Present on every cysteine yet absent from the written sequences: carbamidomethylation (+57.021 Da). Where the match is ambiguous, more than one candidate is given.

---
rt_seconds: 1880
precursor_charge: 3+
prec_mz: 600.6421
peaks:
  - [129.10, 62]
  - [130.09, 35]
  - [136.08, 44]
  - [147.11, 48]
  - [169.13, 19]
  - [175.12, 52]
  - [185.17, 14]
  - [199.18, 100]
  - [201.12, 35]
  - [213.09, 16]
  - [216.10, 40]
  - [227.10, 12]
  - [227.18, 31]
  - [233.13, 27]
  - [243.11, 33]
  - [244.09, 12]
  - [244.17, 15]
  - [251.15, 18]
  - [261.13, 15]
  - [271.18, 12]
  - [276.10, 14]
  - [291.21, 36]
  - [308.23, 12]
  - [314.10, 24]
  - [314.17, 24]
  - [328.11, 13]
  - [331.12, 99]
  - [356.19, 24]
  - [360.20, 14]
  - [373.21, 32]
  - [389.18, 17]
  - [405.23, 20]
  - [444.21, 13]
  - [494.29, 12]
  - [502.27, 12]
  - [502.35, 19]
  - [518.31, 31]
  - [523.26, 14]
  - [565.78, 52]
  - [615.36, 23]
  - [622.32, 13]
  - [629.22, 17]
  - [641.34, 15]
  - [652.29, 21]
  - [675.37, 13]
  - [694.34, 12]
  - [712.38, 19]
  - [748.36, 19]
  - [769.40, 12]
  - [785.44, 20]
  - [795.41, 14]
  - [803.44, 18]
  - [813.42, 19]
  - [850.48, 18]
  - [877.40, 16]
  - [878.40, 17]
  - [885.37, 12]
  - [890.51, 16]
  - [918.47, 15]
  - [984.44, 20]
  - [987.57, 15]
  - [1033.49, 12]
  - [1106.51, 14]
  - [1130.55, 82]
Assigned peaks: y1-H2O = 129.10, y1-NH3 = 130.09, y1 = 147.11, a2 = 199.18, b2 = 227.18, int(PDD) = 328.11, int(SQD) = 331.12, int(LSQD) = 444.21, y10++ = 565.78, y11++ = 622.32, int(PDDWD) = 629.22, y7-H2O = 785.44, y7 = 803.44, y8 = 918.47, y9 = 1033.49, y10 = 1130.55
Candidate peptides:
  LLSQDLPDDWDKGAVK (prob. 0.90)
PTMs: none | Formula: C80H126N20O27 | Organism: Trichuris suis | Observed mass: 1798.904 Da | Order taken from the database: S3-D5, W10-V15

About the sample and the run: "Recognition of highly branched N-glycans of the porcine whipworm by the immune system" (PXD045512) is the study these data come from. The sample derives from Trichuris suis. Protease for the digest: trypsin. Instrument used: Q Exactive.